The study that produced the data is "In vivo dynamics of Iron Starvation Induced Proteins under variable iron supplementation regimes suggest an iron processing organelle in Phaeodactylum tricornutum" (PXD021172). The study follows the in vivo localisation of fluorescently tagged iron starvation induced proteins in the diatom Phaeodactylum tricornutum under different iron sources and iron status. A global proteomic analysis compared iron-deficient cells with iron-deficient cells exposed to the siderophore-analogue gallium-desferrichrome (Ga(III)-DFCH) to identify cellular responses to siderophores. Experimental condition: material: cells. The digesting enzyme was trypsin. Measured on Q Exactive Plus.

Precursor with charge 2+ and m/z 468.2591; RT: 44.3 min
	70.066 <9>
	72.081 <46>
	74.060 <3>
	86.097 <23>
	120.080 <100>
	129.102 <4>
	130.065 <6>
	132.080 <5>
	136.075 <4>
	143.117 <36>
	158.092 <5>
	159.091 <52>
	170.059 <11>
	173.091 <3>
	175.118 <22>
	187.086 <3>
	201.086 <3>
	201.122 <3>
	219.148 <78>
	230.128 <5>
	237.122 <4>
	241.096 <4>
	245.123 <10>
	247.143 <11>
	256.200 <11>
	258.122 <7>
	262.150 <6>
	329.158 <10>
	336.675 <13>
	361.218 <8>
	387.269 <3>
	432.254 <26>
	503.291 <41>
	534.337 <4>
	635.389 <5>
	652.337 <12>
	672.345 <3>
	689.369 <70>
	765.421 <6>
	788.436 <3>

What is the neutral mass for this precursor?
934.504 Da, where the mass equals 2 times (m/z − 1.00728).

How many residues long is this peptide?
8 residues in total.

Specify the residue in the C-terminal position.
Arginine, written R.

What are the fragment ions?
175.118 y1 +R, 262.150 y2 +S, 361.218 y3 +V, 432.254 y4 +A, 503.291 y5 +A, 689.369 y6 +W, 788.436 y7 +V, 247.143 b2 +FV, 158.092 y1-NH3, 245.123 y2-NH3, 672.345 y6-NH3, 336.675 y6-NH3^2, 219.148 a2, 230.128 internal-WA-CO, 258.122 internal-WA, 329.158 internal-WAA, 72.081 imm(V), 120.080 imm(F), 159.091 imm(W)

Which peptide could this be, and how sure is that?
FVWAAVSR [99%]

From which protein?
Iron starvation induced protein (ISIP1, B7GA90), residues 94 to 101.

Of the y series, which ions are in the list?
y1, y2, y3, y4, y5, y6 and y7.